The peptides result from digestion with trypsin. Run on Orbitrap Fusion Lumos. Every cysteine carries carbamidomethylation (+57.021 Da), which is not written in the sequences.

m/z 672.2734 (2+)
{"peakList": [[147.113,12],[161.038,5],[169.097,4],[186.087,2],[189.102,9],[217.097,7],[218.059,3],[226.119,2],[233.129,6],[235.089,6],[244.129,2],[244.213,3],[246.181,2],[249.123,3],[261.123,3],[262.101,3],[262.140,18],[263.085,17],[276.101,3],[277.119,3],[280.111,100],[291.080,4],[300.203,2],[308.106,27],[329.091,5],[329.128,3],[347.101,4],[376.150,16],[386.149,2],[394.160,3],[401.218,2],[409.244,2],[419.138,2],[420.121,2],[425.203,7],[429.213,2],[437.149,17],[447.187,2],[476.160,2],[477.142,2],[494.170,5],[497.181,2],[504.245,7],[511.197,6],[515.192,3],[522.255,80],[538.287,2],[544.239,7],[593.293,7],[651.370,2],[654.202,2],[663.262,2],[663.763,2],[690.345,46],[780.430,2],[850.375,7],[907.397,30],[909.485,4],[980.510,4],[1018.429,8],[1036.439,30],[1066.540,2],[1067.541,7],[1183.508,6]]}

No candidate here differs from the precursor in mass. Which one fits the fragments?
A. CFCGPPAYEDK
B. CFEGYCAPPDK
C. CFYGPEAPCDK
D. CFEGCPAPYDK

D; CFEGCPAPYDK. b and y ion matches: 5 for A, 9 for B, 5 for C and 14 for D.

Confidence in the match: very high, 99%
Peak annotations: 147.113 -> y1 | 169.097 -> PA internal | 218.059 -> GC internal | 233.129 -> PY-CO internal | 244.129 -> y2-H2O | 249.123 -> FE-CO internal | 261.123 -> PY internal | 262.140 -> y2 | 277.119 -> FE internal | 280.111 -> a2 | 308.106 -> b2 | 329.091 -> EGC-H2O internal | 329.128 -> CPA internal | 347.101 -> EGC internal | 376.150 -> PYD internal | 386.149 -> GCPA internal | 419.138 -> b3-H2O | 425.203 -> y3 | 429.213 -> PAPY internal | 437.149 -> b3 | 447.187 -> APYD internal | 476.160 -> b4-H2O | 494.170 -> b4 | 504.245 -> y4-H2O | 522.255 -> y4 | 544.239 -> PAPYD internal | 593.293 -> y5 | 654.202 -> b5 | 663.262 -> parent-H2O^2 | 663.763 -> parent-NH3^2 | 690.345 -> y6 | 850.375 -> y7 | 907.397 -> y8 | 1018.429 -> y9-H2O | 1036.439 -> y9 | 1183.508 -> y10
Probable co-eluting peptide: AGM(+15.99)SAEQIEYVK (2+, m/z 671.32): 246.181 -> y2 | 276.101 -> b3 | 409.244 -> y3 | 538.287 -> y4 | 651.370 -> y5 | 1066.540 -> y9